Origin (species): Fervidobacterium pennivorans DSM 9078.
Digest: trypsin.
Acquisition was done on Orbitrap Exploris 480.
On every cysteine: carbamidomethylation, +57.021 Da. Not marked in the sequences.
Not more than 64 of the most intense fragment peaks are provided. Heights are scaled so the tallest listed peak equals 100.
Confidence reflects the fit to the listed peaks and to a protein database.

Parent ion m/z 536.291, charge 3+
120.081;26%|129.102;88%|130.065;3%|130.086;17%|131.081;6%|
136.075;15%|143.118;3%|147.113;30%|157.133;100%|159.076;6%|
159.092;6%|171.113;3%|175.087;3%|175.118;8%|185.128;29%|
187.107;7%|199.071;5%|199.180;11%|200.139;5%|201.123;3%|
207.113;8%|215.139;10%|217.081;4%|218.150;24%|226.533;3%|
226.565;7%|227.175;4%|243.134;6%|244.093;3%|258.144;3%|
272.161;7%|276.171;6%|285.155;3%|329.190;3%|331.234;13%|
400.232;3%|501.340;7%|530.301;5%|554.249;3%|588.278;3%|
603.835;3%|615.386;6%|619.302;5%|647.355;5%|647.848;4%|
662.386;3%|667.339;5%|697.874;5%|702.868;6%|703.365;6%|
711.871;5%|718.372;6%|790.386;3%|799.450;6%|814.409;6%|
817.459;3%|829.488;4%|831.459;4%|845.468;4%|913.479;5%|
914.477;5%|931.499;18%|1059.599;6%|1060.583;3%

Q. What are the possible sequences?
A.
  ALESFKNW[+15.9949]NGILAK	fairly high

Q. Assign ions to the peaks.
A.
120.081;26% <Imm-F>|129.102;88% <y1-H2O>|130.065;3% <?>|130.086;17% <y1-NH3>|131.081;6% <?>|
136.075;15% <?>|143.118;3% <GI-CO internal>|147.113;30% <y1>|157.133;100% <a2>|159.076;6% <?>|
159.092;6% <Imm-W>|171.113;3% <GI internal>|175.087;3% <?>|175.118;8% <?>|185.128;29% <b2>|
187.107;7% <?>|199.071;5% <ES-H2O internal>|199.180;11% <IL-CO internal>|200.139;5% <y2-H2O>|201.123;3% <y2-NH3>|
207.113;8% <?>|215.139;10% <LE-CO internal>|217.081;4% <ES internal>|218.150;24% <y2>|226.533;3% <?>|
226.565;7% <?>|227.175;4% <IL internal>|243.134;6% <LE internal>|244.093;3% <?>|258.144;3% <?>|
272.161;7% <?>|276.171;6% <FK internal>|285.155;3% <NGI internal>|329.190;3% <?>|331.234;13% <y3>|
400.232;3% <?>|501.340;7% <y5>|530.301;5% <y9(2+)>|554.249;3% <?>|588.278;3% <?>|
603.835;3% <y10(2+)>|615.386;6% <y6>|619.302;5% <?>|647.355;5% <y11(2+)>|647.848;4% <?>|
662.386;3% <?>|667.339;5% <?>|697.874;5% <?>|702.868;6% <y12-H2O(2+)>|703.365;6% <y12-NH3(2+)>|
711.871;5% <y12(2+)>|718.372;6% <?>|790.386;3% <?>|799.450;6% <?>|814.409;6% <?>|
817.459;3% <y7>|829.488;4% <?>|831.459;4% <?>|845.468;4% <?>|913.479;5% <?>|
914.477;5% <y8-NH3>|931.499;18% <y8>|1059.599;6% <y9>|1060.583;3% <?>

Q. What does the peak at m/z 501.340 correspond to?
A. The ion y5 gives the peak at m/z 501.340; it corresponds to the last 5 residues (GILAK), charge 1+.

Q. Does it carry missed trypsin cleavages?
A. The count is 1, after K6.